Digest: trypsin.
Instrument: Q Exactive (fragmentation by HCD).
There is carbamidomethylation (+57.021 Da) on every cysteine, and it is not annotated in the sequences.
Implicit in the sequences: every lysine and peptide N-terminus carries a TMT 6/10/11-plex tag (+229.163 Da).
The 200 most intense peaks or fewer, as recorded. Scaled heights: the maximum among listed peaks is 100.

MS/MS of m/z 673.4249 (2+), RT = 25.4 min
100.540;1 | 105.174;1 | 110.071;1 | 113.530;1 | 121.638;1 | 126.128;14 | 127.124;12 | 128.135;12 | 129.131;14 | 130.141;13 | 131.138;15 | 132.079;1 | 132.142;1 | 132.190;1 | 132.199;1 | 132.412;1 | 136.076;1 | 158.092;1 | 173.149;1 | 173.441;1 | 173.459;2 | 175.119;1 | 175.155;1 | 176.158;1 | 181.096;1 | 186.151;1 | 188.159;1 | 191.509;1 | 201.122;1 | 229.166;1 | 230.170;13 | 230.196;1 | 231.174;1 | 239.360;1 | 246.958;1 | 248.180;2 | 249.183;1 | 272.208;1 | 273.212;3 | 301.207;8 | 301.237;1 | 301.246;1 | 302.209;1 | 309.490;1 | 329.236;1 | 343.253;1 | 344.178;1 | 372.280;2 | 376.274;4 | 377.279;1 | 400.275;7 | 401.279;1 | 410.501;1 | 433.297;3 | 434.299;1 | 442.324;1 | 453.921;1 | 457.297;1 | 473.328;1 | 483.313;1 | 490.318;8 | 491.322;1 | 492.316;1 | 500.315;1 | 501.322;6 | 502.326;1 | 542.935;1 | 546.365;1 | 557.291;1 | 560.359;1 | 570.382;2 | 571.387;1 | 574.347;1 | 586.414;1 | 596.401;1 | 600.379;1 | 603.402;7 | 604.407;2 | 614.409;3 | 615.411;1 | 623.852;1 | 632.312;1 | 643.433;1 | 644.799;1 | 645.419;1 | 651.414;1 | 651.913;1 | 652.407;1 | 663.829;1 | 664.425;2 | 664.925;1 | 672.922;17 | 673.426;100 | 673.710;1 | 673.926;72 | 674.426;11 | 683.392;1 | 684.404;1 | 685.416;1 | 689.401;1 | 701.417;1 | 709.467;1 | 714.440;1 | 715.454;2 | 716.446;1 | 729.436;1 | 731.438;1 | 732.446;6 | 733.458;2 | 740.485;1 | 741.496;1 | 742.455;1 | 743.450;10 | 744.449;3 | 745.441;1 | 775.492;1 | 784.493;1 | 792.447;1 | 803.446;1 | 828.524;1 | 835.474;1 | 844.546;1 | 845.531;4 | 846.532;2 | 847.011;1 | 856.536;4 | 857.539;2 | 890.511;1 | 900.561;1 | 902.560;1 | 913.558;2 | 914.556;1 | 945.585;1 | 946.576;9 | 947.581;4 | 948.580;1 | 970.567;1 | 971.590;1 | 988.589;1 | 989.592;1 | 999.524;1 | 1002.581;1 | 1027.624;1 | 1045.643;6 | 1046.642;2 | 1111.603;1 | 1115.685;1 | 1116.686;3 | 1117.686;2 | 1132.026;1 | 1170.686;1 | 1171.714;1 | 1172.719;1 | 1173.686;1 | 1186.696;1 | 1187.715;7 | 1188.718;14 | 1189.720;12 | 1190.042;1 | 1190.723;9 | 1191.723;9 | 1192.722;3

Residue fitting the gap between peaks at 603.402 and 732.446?
The distance between the peaks is 129.044, which fits the residue mass of glutamate (E), 129.043.

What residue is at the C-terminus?
That is lysine (K).

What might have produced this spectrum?
AVTLELGGK
Confidence: very strong
Other contenders: none

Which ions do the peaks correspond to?
376.274 y1, 433.297 y2, 490.318 y3, 603.402 y4, 732.446 y5, 845.531 y6, 946.576 y7, 1045.643 y8, 301.207 b1, 400.275 b2, 501.322 b3, 614.409 b4, 743.450 b5, 856.536 b6, 913.558 b7, 970.567 b8, 714.440 y5-H2O, 1027.624 y8-H2O, 483.313 b3-H2O, 596.401 b4-H2O, 273.212 a1, 372.280 a2, 473.328 a3, 586.414 a4, 715.454 a5, 664.425 prec-H2O++, 673.426 prec++, 201.122 internal VT, 344.178 internal TLE, 230.170 cleaved tag, 126.128 reporter, 127.124 reporter, 128.135 reporter, 129.131 reporter, 130.141 reporter, 131.138 reporter, 132.142 reporter isotope, 231.174 cleaved tag isotope, 302.209 b1 isotope, 377.279 y1 isotope, 401.279 b2 isotope, 434.299 y2 isotope, 491.322 y3 isotope, 502.326 b3 isotope, 604.407 y4 isotope, 615.411 b4 isotope, 664.925 prec-H2O++ isotope, 673.926 prec++ isotope, 674.426 prec++ 2nd isotope, 744.449 b5 isotope, 846.532 y6 isotope, 857.539 b6 isotope, 914.556 b7 isotope, 947.581 y7 isotope, 948.580 y7 2nd isotope, 1046.642 y8 isotope

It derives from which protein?
Aldehyde dehydrogenase family 2 member B7, mitochondrial (ALDH2B7, Q8S528), residues 297 to 305 (shared; other genes: 2).

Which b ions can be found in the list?
b1, b2, b3, b4, b5, b6, b7 and b8.

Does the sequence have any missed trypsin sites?
It has none.